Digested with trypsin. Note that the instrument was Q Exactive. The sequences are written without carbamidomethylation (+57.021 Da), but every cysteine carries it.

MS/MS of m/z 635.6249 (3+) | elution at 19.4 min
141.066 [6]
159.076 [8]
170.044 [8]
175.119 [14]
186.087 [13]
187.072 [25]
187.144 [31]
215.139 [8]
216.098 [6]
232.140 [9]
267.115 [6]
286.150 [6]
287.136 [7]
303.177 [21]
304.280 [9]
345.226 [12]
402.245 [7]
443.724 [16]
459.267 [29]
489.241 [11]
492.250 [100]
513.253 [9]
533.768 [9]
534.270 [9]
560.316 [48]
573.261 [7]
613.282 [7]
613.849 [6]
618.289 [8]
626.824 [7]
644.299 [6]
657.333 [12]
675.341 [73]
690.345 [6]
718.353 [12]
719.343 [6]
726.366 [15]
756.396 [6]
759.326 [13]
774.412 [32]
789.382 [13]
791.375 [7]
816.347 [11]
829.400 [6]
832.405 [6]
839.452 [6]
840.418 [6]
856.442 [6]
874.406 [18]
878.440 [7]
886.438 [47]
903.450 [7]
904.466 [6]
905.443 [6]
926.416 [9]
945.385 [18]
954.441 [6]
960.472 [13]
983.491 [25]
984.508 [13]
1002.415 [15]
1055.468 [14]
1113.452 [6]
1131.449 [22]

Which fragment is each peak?
y1 +R = 175.119; y2 +G = 232.140; y3 +A = 303.177; y4 +V = 402.245; y5 +G = 459.267; y6 +T = 560.316; y7 +D = 675.341; y8 +V = 774.412; y9 +E = 903.450; y10 +G = 960.472; b5 = 573.261; b5^2 = 287.136; b6 +A = 644.299; b7 +D = 759.326; b8 +G = 816.347; b9 +E = 945.385; b10 +G = 1002.415; b11 +E = 1131.449; y3-NH3 = 286.150; y7-H2O = 657.333; y8-H2O = 756.396; b11-H2O = 1113.452; internal TG-H2O = 141.066; internal TG = 159.076; internal DA = 187.072; internal QS = 216.098

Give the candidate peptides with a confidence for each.
KQSNDADGEGEVDTGVAGR
Probability correct: 99%
Likely co-fragmented peptide: ANTPPAGGSGDLGR, charge 2, m/z 635.31; its peaks: b2 = 186.087; y3 = 345.226; y9 = 789.382; y10 = 886.438; y11 = 983.491